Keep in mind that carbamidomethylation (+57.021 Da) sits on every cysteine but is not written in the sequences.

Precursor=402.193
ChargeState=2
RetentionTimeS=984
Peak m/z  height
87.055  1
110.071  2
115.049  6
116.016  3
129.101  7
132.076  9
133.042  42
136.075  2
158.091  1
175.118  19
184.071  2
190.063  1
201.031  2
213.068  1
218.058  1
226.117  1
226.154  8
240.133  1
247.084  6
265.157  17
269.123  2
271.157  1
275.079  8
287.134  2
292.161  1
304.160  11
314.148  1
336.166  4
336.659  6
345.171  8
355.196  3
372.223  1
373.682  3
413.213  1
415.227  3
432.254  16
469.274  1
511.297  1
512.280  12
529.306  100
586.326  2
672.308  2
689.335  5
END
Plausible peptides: {"GGCPKER": "99%"}
Mods: only the fixed ones
Calculated monoisotopic mass: 802.3756 Da
Intensity explained: 88%
Bonds covered: 6 of 6
Stretches of unproven order: none
What each peak is: 175.118 y1 | 304.160 y2 | 432.254 y3 | 529.306 y4 | 265.157 y4++ | 689.335 y5 | 345.171 y5++ | 373.682 y6++ | 115.049 b2 | 275.079 b3 | 158.091 y1-NH3 | 287.134 y2-NH3 | 415.227 y3-NH3 | 511.297 y4-H2O | 512.280 y4-NH3 | 672.308 y5-NH3 | 336.166 y5-H2O++ | 336.659 y5-NH3++ | 87.055 a2 | 247.084 a3 | 190.063 internal-GC-CO | 218.058 internal-GC | 226.154 internal-PK | 355.196 internal-PKE | 133.042 Imm-C(cam)

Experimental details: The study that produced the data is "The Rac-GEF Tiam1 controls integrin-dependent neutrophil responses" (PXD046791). Sample species: Mus musculus. The study asks how the Rac-GEF Tiam1 controls neutrophil adhesion, migration and effector responses. Proteins binding nucleotide-free GST-Rac1-G15A were pulled down from fMLP-stimulated wild type and Tiam1 knockout mouse neutrophils and identified by mass spectrometry. GST-Rac1-G15A pull-down on glutathione beads from fMLP-treated neutrophils; short SDS-PAGE, in-gel trypsin digestion, high-pH reversed-phase fractionation into four fractions (Oasis HLB tips); nanoLC-MS/MS on Orbitrap with FAIMS-Pro. Conditions of this sample: material: neutrophils; treatment: fMLP; bait GST-Rac1-G15A; extract: GST-Rac1-G15A pull-down, high-pH reversed-phase fractions. Digest: trypsin. The fragmentation method was HCD, and the measurements were made on Orbitrap Fusion Lumos.